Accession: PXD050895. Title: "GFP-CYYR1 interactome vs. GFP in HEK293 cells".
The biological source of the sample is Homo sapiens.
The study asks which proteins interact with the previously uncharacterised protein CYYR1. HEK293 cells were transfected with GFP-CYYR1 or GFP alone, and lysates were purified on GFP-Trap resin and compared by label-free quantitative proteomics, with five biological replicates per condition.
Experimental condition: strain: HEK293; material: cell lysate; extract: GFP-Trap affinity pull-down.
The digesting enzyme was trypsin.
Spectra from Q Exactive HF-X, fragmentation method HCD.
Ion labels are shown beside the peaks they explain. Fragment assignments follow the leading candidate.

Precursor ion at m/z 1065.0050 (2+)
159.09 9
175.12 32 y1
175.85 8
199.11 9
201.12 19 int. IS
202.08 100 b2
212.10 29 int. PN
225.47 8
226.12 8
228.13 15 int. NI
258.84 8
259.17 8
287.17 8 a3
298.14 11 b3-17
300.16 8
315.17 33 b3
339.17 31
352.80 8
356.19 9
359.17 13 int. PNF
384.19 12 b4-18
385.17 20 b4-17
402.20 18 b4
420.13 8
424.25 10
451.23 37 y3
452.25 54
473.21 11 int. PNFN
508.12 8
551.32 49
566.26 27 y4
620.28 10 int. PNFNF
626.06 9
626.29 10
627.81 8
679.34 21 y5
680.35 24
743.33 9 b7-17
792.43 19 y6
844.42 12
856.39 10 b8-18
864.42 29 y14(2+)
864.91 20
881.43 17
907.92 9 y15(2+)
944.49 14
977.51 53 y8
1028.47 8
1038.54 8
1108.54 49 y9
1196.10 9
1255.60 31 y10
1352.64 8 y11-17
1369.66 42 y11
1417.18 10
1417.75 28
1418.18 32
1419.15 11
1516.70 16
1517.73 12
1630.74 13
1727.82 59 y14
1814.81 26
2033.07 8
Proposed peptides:
- SNISPNFNFMGQLLDFER [99%]
Modifications: none | Mass error: -4.4 ppm | Neutral mass: 2127.995 Da | Order not shown by the fragments: S1-N2, P5-F7, G11-Q12, F16-E17